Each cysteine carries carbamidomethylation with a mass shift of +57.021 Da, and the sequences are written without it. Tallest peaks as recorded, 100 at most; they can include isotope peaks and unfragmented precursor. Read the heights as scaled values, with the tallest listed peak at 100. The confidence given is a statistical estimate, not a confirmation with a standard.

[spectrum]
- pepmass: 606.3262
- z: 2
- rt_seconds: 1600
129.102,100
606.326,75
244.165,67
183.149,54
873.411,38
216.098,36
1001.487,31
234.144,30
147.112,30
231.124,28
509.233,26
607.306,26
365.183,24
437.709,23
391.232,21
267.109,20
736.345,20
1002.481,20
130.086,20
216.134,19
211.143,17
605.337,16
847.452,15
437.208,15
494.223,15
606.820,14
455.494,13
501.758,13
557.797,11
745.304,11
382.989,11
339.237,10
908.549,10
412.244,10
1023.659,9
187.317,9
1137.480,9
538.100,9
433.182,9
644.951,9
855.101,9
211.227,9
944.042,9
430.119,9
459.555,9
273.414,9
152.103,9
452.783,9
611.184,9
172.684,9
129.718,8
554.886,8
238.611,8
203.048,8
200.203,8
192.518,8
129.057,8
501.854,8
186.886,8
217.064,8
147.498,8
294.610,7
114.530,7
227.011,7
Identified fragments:
m/z 129.102: y1-H2O
m/z 130.086: y1-NH3
m/z 147.112: y1
m/z 183.149: a2
m/z 211.143: b2
m/z 216.134: y2-H2O
m/z 234.144: y2
m/z 339.237: b3
m/z 365.183: y3
m/z 437.208: y7²⁺
m/z 494.223: y4
m/z 509.233: int(HELE)
m/z 557.797: y9²⁺
m/z 606.326: precursor²⁺
m/z 736.345: y6
m/z 847.452: b7
m/z 873.411: y7
Sequences that fit:
- PLKHELEMSK (confidence 99%)
Elemental formula: C53H90N14O16S; Calculated mass: 1210.6380 Da; Precursor mass error: -0.1 ppm; Matched intensity: 46%; Protein: Receptor-type tyrosine-protein phosphatase C (PTPRC, P08575); Position in protein: 986-995; Stretches of unproven order: E5-L6

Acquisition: Sample species: Homo sapiens. Experimental condition: clinical group: histologically normal; time: adult; material: CD8+ T cells; extract: basic reversed-phase peptide fractionation; method: basic reversed-phase fractionation, LTQ Orbitrap Elite; fraction: 06. Fragmentation technique: HCD.